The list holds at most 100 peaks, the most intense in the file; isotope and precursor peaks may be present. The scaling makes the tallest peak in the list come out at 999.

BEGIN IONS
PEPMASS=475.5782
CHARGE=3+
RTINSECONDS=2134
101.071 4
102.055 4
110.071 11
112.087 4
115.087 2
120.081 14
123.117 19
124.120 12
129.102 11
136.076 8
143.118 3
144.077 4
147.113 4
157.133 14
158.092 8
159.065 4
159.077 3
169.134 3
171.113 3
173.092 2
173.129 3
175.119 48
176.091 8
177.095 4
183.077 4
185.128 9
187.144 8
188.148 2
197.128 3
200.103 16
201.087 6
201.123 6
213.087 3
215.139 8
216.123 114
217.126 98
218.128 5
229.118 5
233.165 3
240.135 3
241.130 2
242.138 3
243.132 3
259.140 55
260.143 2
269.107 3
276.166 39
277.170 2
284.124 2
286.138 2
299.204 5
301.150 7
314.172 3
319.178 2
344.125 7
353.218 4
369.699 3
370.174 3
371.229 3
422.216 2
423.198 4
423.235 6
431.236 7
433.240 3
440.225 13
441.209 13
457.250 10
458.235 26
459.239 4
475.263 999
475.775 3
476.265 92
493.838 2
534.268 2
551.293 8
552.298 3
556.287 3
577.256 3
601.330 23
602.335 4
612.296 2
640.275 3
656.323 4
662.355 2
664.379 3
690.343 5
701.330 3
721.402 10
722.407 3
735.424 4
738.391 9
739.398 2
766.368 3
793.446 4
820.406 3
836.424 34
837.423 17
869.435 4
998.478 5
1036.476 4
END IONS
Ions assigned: 102.06 (immonium E), 110.07 (immonium H), 112.09 (immonium R-NH3), 157.13 (a2), 158.09 (y1-NH3), 175.12 (y1), 185.13 (b2), 259.14 (y2-NH3), 260.14 (y2-NH3 iso1), 276.17 (y2), 277.17 (y2 iso1), 314.17 (b3), 369.70 (y6++), 556.29 (y9++), 601.33 (y5), 602.34 (y5 iso1), 612.30 (y10-NH3++), 656.32 (y11++), 738.39 (y6), 739.40 (y6 iso1), 869.44 (y7), 998.48 (y8)
Best match: IAELEMHPLDTR, probability 0.99
Molecular formula: C61H101N17O20S; Calculated monoisotopic mass: 1423.7129 Da; Precursor error: -0.1 ppm; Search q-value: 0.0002; From protein: Probable succinate dehydrogenase [iron-sulfur subunit] (Succinic dehydrogenase) (Rv0247c, O53669); Position in protein: 176-187; Residues the ladder does not order: P8-D10

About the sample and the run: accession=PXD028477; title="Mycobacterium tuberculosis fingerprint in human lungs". Organisms in this study: Homo sapiens and Mycobacterium tuberculosis H37Rv. The peptides result from digestion with trypsin. The instrument used was Q Exactive HF-X.